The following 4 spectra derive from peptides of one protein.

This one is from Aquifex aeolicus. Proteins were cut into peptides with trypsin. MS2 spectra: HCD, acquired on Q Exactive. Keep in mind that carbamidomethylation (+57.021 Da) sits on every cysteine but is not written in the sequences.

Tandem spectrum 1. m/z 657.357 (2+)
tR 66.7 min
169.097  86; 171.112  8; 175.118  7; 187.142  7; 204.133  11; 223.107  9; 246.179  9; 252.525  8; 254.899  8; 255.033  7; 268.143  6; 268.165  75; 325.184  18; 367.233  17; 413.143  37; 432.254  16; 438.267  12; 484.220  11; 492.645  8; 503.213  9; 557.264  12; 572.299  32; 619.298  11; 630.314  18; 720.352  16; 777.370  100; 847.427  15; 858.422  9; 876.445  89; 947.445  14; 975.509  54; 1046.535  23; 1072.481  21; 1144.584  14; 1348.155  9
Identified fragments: y6 = 619.298, y7 = 720.352, y8 = 777.370, y9 = 876.445, y10 = 975.509, y11 = 1046.535, y12++ = 572.299, b2 = 171.112, b3 = 268.165, b5 = 438.267, y9-H2O = 858.422, PA internal = 169.097, PAVV internal = 367.233
Suggested sequence: GIPAVVGTGNATEK
How sure: 99%

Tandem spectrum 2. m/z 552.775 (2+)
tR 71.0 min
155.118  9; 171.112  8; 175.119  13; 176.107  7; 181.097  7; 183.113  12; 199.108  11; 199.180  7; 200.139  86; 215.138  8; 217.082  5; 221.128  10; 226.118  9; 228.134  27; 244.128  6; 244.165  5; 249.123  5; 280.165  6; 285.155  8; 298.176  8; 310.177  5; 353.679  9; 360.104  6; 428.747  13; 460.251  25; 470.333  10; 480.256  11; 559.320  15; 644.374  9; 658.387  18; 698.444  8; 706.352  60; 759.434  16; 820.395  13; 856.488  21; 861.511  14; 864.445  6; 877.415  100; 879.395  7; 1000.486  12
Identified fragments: y1 = 175.119, y4 = 480.256, y6 = 706.352, y6++ = 353.679, y7 = 820.395, y8 = 877.415, b2 = 228.134, b3 = 285.155, a2 = 200.139, IG internal = 171.112, ES internal = 217.082
Suggested sequence: NIGNPESAFR
How sure: 99%

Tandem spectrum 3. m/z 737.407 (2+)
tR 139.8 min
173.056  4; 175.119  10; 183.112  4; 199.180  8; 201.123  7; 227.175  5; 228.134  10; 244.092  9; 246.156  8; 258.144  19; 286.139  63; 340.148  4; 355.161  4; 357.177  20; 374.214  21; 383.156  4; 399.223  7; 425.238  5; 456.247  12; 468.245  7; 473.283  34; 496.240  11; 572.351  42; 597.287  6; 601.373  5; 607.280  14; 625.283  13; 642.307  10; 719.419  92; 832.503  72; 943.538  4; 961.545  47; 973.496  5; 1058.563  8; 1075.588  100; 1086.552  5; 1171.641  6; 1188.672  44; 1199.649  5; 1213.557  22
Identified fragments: y1 = 175.119, y2 = 246.156, y3 = 374.214, y4 = 473.283, y5 = 572.351, y6 = 719.419, y7 = 832.503, y8 = 961.545, y9 = 1075.588, y10 = 1188.672, b2 = 173.056, b3 = 286.139, b4 = 399.223, b6 = 642.307, y8-H2O = 943.538, y9-NH3 = 1058.563, y10-NH3 = 1171.641, b5-NH3 = 496.240, b6-NH3 = 625.283, a3 = 258.144, IL-CO internal = 199.180, IL internal = 227.175, LN internal = 228.134, NE internal = 244.092, LNE internal = 357.177
Suggested sequence: DGILNELFVVQAR
How sure: 99%

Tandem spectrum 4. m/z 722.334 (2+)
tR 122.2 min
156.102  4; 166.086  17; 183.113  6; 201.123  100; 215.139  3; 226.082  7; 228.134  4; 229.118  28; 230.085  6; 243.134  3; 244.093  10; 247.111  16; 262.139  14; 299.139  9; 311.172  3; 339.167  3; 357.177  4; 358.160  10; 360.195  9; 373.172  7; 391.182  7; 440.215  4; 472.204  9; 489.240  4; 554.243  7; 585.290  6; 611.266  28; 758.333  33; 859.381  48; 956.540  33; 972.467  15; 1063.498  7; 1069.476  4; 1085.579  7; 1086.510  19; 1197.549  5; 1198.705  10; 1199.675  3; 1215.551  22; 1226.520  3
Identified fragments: y2 = 262.139, y3 = 391.182, y4 = 554.243, y5 = 611.266, y6 = 758.333, y7 = 859.381, y8 = 972.467, y9 = 1086.510, y10 = 1215.551, b2 = 229.118, b3 = 358.160, b4 = 472.204, b5 = 585.290, y3-H2O = 373.172, y9-NH3 = 1069.476, y10-H2O = 1197.549, a2 = 201.123, LT internal = 215.139, EN-H2O internal = 226.082, NL internal = 228.134, IE internal = 243.134, EN internal = 244.093, IEN-H2O internal = 339.167, IEN internal = 357.177
Suggested sequence: DIENLTFGYEDK
How sure: 99%

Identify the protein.
Phosphoenolpyruvate synthase (ppsA, O67899).

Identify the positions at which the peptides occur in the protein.
DGILNELFVVQAR (329-341), GIPAVVGTGNATEK (442-455), NIGNPESAFR (501-510), DIENLTFGYEDK (598-609).

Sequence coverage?
Covered: 49 of 856 residues = 6%.